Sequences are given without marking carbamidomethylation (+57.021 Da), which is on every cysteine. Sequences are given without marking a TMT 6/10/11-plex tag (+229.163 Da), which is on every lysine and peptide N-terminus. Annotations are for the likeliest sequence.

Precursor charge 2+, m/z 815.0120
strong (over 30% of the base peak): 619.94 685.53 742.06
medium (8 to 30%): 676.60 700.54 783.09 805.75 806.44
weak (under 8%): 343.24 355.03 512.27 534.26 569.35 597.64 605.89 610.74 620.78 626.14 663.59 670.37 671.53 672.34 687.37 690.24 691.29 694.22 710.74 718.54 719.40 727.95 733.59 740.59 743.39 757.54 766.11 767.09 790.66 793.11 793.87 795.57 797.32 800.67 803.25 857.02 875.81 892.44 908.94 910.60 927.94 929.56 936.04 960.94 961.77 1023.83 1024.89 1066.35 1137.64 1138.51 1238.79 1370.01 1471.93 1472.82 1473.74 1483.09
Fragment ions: 929.56 -> y8, 343.24 -> b1 +L, 700.54 -> b2 +K, 910.60 -> b4 +PL, 1023.83 -> b5 +L, 1238.79 -> b7 +NT, 619.94 -> b7^2, 1370.01 -> b8 +M, 685.53 -> b8^2, 1483.09 -> b9 +I, 742.06 -> b9^2, 676.60 -> b8-H2O^2, 805.75 -> precursor-H2O^2, 1024.89 -> b5 M+1
Candidates:
#1 LKPLLNTMIQ - 0.99
Modifications: only the fixed ones; Elemental formula: C69[13C]8H135N15[15N]2O18S; Calculated monoisotopic mass: 1628.0101 Da; From protein: Transcobalamin-1 (TCN1, P20061); Measured neutral mass: 1628.009 Da; Residues the ladder does not order: P3-L4, N6-T7

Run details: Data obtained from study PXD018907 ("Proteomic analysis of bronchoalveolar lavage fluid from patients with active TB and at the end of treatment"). Biological source: Homo sapiens. Sample conditions: material: bronchoalveolar lavage fluid supernatant; mixed groups: active TB pretreatment and end of treatment in one TMT set; extract: albumin and IgG depleted, C18 StageTip fractionated peptides; fraction: fraction 9. Protease used: trypsin. Setup: Orbitrap Fusion Lumos, CID. Fragments were measured at unit resolution, so match them within 0.5 m/z.